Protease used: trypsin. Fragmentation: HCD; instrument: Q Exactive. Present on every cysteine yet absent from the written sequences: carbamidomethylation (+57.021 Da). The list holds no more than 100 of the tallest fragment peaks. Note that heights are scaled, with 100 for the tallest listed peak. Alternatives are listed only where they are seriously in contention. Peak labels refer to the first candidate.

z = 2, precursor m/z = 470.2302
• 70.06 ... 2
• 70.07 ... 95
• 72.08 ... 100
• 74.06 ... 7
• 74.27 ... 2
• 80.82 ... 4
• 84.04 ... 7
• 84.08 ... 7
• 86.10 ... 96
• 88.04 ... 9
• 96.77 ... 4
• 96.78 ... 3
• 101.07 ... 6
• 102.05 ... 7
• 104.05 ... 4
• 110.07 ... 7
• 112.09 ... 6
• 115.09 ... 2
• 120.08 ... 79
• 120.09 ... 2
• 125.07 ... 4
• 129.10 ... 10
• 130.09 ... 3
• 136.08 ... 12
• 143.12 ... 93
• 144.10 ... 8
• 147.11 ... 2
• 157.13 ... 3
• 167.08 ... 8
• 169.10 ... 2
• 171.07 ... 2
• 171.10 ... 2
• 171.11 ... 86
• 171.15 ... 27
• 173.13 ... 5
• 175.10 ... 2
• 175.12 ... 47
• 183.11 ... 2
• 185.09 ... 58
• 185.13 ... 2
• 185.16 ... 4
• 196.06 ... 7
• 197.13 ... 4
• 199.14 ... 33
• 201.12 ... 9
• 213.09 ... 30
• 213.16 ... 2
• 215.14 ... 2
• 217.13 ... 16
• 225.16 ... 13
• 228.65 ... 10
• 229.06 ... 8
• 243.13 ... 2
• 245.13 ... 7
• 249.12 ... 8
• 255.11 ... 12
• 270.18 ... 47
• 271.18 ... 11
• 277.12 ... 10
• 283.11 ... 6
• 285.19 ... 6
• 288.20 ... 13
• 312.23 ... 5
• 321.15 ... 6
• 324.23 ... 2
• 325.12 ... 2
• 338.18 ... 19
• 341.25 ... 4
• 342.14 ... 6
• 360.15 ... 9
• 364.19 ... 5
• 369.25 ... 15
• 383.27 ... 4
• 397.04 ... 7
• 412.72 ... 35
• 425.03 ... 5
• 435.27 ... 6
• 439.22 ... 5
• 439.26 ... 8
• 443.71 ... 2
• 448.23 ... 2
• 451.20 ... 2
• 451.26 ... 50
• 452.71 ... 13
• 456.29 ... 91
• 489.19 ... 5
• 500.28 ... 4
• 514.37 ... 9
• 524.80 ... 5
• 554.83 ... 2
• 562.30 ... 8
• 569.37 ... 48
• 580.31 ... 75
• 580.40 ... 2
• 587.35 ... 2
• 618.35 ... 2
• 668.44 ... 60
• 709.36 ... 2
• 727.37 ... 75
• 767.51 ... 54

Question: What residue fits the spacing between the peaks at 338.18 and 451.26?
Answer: Subtraction gives 113.08, which matches the residue mass of leucine or isoleucine (L/I) (113.08).

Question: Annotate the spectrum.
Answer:
175.12  y1 +R
338.18  y2 +Y
451.26  y3 +L
580.31  y4 +E
727.37  y5 +F
364.19  y5^2+
412.72  y6^2+ +P
213.09  b2 +DP
360.15  b3 +F
489.19  b4 +E
321.15  y2-17
562.30  y4-18
709.36  y5-18
342.14  b3-18
88.04  a1
185.09  a2
215.14  int EL-28
217.13  int PF-28
243.13  int EL
245.13  int PF
249.12  int FE-28
277.12  int FE
70.07  immonium P
84.04  immonium E-18
86.10  immonium L/I
102.05  immonium E
112.09  immonium R-17
120.08  immonium F
136.08  immonium Y

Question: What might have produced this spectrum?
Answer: DPFELYR
Certainty: very strong, 99%